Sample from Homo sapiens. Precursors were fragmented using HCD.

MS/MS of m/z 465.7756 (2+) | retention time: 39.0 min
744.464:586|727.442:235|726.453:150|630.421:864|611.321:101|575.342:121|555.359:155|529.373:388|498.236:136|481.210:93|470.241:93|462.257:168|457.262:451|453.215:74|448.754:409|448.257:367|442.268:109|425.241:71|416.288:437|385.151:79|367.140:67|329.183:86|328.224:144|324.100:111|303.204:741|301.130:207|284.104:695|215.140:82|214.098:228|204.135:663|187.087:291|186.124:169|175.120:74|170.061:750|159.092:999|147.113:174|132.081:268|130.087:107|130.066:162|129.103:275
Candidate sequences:
* WNTLIVGK: 99%
Chemical formula: C44H71N11O11
Calculated mass: 929.5335 Da
Bond coverage: 7 of 7
Protein: Protein arginine N-methyltransferase 5 (PRMT5, O14744)
Precursor neutral mass: 929.537 Da
Ions assigned: 147.113 y1 | 204.135 y2 | 303.204 y3 | 416.288 y4 | 529.373 y5 | 630.421 y6 | 744.464 y7 | 301.130 b2 | 129.103 y1-18 | 130.087 y1-17 | 186.124 y2-18 | 726.453 y7-18 | 727.442 y7-17 | 284.104 b2-17 | 385.151 b3-17 | 498.236 b4-17 | 611.321 b5-17 | 457.262 precursor-17^2+ | 215.140 int. TL | 328.224 int. TLI | 329.183 int. NTL | 442.268 int. NTLI | 159.092 imm. W